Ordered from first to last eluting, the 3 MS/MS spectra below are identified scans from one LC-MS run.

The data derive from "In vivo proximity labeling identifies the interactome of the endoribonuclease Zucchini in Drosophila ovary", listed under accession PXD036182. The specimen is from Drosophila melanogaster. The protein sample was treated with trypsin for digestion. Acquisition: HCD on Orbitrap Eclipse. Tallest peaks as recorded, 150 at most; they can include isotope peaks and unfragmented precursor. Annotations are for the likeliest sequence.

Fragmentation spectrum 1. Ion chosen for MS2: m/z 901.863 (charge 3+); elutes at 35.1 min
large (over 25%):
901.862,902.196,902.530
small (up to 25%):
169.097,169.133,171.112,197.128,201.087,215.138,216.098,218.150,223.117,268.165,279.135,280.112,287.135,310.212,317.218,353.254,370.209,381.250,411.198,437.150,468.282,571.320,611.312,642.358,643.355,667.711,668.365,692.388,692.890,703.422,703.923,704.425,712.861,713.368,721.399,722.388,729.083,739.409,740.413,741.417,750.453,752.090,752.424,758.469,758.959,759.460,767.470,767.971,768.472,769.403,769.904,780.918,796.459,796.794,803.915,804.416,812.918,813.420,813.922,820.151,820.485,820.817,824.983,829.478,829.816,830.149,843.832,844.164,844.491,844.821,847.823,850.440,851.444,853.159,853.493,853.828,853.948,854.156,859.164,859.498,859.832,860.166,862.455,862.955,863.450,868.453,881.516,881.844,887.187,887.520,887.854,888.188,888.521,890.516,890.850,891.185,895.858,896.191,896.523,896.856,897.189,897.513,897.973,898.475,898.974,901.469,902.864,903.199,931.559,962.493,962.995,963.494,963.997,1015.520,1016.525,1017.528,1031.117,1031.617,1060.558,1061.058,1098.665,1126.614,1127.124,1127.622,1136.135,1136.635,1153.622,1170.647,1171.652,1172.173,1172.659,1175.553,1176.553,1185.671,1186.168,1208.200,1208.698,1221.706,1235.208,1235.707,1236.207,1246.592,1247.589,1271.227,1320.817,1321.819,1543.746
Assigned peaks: 218.150: y2, 317.218: y3, 1320.817: y13, 767.470: y15++, 824.983: y16++, 1031.117: y20++, 643.355: b6, 1170.647: b11, 692.388: b13++, 758.469: y15-H2O++, 758.959: y15-NH3++, 1208.200: y23-NH3++, 1153.622: b11-NH3, 780.918: b15-NH3++, 1136.135: b22-NH3++, 1185.671: b23-NH3++, 1235.208: b24-NH3++, 895.858: prec-H2O+++, 896.191: prec-NH3+++, 901.862: prec+++, 171.112: internal GL, 197.128: internal LT-H2O, 215.138: internal LT, 216.098: internal TN, 692.890: b13++ M+1, 759.460: y15-NH3++ M+1, 767.971: y15++ M+1, 768.472: y15++ M+2, 896.523: prec-NH3+++ M+1, 896.856: prec-NH3+++ M+2, 897.189: prec-NH3+++ M+3, 902.196: prec+++ M+1, 902.530: prec+++ M+2, 902.864: prec+++ M+3, 1031.617: y20++ M+1, 1136.635: b22-NH3++ M+1, 1171.652: b11 M+1, 1172.659: b11 M+2, 1186.168: b23-NH3++ M+1, 1208.698: y23-NH3++ M+1, 1235.707: b24-NH3++ M+1, 1236.207: b24-NH3++ M+2, 1321.819: y13 M+1
First choice: TGLTNRTVVIDGRGHLLGRLASVVAK
Estimated confidence: 90%

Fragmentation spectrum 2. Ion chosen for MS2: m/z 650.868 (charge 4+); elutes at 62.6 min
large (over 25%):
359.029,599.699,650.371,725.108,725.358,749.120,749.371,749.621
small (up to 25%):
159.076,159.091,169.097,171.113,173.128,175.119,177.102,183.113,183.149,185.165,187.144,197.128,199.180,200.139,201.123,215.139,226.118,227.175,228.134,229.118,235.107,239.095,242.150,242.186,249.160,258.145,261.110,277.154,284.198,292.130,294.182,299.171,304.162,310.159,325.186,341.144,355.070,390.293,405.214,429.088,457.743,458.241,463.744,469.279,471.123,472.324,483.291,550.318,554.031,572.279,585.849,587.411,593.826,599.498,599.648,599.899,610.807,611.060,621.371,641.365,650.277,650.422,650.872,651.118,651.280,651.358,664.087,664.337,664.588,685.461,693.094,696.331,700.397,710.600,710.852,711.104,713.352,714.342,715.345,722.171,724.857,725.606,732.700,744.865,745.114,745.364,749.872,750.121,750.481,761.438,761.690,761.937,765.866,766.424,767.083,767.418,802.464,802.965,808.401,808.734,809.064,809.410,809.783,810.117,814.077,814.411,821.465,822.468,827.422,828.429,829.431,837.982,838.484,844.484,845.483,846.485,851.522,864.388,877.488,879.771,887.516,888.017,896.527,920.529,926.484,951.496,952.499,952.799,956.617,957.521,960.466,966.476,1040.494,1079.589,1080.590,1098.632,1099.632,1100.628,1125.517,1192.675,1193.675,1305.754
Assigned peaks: 294.182: y2, 951.496: y8, 1079.589: y9, 1192.675: y10, 1305.754: y11, 802.464: y15++, 837.982: y16++, 887.516: y17++, 714.342: b7, 827.422: b8, 926.484: b9, 463.744: b9++, 761.438: b16++, 277.154: y2-NH3, 405.214: y3-NH3, 696.331: b7-H2O, 159.076: a2, 715.345: b7 M+1, 761.937: b16++ M+1, 802.965: y15++ M+1, 828.429: b8 M+1, 829.431: b8 M+2, 838.484: y16++ M+1, 888.017: y17++ M+1, 952.499: y8 M+1, 1080.590: y9 M+1, 1193.675: y10 M+1
First choice: EGKVDNALVAGAGLILKPTMSLQFK
Estimated confidence: 90%

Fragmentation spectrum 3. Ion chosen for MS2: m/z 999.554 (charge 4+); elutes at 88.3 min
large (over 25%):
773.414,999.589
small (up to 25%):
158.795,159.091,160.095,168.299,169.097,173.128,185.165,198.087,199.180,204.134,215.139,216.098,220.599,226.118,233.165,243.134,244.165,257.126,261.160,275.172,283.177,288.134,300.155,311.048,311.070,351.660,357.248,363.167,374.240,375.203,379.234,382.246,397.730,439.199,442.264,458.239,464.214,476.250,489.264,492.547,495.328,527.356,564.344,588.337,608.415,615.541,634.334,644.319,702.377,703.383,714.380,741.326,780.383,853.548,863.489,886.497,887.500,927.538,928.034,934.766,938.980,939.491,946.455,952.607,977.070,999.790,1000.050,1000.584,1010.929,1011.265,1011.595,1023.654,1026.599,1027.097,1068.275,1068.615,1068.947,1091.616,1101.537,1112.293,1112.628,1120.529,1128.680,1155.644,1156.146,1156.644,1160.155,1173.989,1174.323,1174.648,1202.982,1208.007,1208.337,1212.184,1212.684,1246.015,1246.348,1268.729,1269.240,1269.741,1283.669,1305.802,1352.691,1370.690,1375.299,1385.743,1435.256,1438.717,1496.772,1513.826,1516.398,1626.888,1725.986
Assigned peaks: 204.134: y2, 275.172: y3, 374.240: y4, 489.264: y5, 588.337: y6, 702.377: y7, 773.414: y8, 886.497: y9, 564.344: y11++, 1513.826: y14, 1626.888: y15, 1725.986: y16, 863.489: y16++, 927.538: y17++, 977.070: y18++, 1026.599: y19++, 1155.644: y21++, 1212.184: y22++, 1268.729: y23++, 1010.929: y28+++, 1068.275: y30+++, 1173.989: y32+++, 261.160: b2, 375.203: b3, 476.250: b4, 458.239: b4-H2O, 644.319: b5-H2O, 233.165: a2, 198.087: internal NT-H2O, 215.139: internal LE-CO, 216.098: internal NT, 243.134: internal LE, 283.177: internal PGK, 288.134: internal TW, 363.167: internal FNT, 382.246: internal PGKV, 495.328: internal PGKVL, 608.415: internal PGKVLL, 159.091: immonium W, 703.383: y7 M+1, 887.500: y9 M+1, 928.034: y17++ M+1, 1011.265: y28+++ M+1, 1011.595: y28+++ M+2, 1027.097: y19++ M+1, 1068.615: y30+++ M+1, 1068.947: y30+++ M+2, 1156.146: y21++ M+1, 1156.644: y21++ M+2, 1174.323: y32+++ M+1, 1174.648: y32+++ M+2, 1212.684: y22++ M+1, 1269.240: y23++ M+1, 1269.741: y23++ M+2
First choice: IFNTWMGDPGKVLLLEEVVKVIQEEKLLANVDVAGK
Estimated confidence: 99%